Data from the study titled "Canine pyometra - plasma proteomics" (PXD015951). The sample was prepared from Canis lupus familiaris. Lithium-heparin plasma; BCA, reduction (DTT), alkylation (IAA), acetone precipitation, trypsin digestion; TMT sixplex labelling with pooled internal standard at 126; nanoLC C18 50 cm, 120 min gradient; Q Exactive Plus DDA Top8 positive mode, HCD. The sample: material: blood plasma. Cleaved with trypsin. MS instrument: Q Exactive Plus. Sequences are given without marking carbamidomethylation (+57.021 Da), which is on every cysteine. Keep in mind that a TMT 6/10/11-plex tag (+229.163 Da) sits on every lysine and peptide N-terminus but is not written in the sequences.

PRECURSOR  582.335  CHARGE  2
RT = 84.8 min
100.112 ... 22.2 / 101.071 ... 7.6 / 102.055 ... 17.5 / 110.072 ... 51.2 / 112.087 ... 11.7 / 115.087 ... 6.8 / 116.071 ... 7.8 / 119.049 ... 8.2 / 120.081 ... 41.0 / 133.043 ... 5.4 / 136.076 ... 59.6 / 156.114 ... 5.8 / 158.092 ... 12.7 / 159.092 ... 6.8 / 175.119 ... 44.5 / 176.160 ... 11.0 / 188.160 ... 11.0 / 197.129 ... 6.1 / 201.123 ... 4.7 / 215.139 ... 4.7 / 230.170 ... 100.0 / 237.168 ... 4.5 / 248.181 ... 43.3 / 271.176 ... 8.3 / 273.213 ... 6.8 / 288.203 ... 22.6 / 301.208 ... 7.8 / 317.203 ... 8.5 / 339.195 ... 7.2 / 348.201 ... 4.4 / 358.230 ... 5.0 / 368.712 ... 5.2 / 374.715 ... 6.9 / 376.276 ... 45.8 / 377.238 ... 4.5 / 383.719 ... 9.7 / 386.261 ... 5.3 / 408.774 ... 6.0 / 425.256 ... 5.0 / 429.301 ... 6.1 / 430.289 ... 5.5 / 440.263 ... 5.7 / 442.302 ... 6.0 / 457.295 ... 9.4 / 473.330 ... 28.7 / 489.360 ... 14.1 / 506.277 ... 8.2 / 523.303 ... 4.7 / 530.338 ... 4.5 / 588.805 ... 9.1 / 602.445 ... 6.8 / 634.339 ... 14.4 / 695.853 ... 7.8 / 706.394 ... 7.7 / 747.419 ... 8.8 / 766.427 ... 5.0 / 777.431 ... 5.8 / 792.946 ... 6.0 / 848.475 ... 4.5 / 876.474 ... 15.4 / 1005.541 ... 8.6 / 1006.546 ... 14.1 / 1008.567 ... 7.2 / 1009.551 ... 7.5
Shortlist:
* FEQLELR (98%)
Elemental formula: C50[13C]4H87N12[15N]O15
Monoisotopic mass: 1162.6549 Da
Share of listed intensity explained: 37%
Residues the ladder does not order: none
Labelled peaks:
175.119,y_1
288.203,y_2
530.338,y_4
377.238,b_1
506.277,b_2
634.339,b_3
747.419,b_4
876.474,b_5
158.092,y_1-NH3
271.176,y_2-NH3
848.475,a_5
101.071,Imm-Q
102.055,Imm-E
112.087,Imm-R-NH3
120.081,Imm-F
230.170,cleaved tag